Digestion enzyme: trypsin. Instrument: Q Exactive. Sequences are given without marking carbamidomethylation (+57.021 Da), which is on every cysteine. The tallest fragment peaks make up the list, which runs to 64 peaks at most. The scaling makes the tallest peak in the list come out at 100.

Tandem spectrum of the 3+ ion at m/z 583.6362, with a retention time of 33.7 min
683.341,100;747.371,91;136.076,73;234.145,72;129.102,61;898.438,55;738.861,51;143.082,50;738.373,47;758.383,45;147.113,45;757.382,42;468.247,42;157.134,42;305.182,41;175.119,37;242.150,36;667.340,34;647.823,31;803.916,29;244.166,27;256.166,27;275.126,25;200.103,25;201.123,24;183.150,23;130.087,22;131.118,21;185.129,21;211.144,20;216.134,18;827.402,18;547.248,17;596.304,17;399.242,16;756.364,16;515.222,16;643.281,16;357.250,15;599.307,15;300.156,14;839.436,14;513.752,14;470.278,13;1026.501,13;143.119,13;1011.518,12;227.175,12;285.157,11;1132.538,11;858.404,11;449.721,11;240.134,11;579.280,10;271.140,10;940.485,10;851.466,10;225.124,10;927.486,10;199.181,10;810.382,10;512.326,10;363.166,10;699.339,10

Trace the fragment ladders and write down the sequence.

The 3+ precursor ion, m/z 583.6362, has neutral mass 1747.887 Da.

y ladder (C-terminus first), start = water + proton (19.018):
y1 147.113: +128.095 = K
y2 234.145: +87.032 = S
y3 305.182: +71.037 = A
y4 468.247: +163.065 = Y
y5 596.304: +128.057 = Q
y6 667.340: +71.036 = A
y7 738.373: +71.033 = A
y8 851.466: +113.093 = L/I
From the final y ion to the whole peptide (MH+): 897.43 = a gap, left open

b series, N-terminal residue first, counted from a proton (1.007):
b2 143.082: +142.075 = perhaps A + A
b3 256.166: +113.084 = L/I
b(n) 898.438: +642.272 = a gap, left open
b(n) 1011.518: +113.080 = L/I

These steps get as far as [142.075]L[642.272]LAAQYASK, leaving the gaps open. Mass does not tell L from I, so L stands for either.

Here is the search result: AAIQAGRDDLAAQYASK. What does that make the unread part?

Gap 142.075 -> AA (142.074)
Gap 642.272 -> QAGRDD (642.272)
Whole peptide: calculated 1747.885 Da, measured 1747.887.

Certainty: 99%
Peak assignments: 129.102 y1-H2O | 130.087 y1-NH3 | 136.076 imm(Y) | 143.082 b2 | 147.113 y1 | 157.134 internal AI-CO | 185.129 internal AI | 200.103 internal QA | 216.134 y2-H2O | 234.145 y2 | 242.150 internal IQ | 256.166 b3 | 271.140 internal AAQ | 300.156 internal DLA | 305.182 y3 | 363.166 internal AQY | 449.721 b9 2+ | 468.247 y4 | 579.280 y5-NH3 | 596.304 y5 | 647.823 y12 2+ | 667.340 y6 | 683.341 y13 2+ | 738.373 y7 | 738.861 y14-NH3 2+ | 747.371 y14 2+ | 758.383 b15 2+ | 803.916 y15 2+ | 839.436 y16 2+ | 851.466 y8 | 898.438 b9 | 1011.518 b10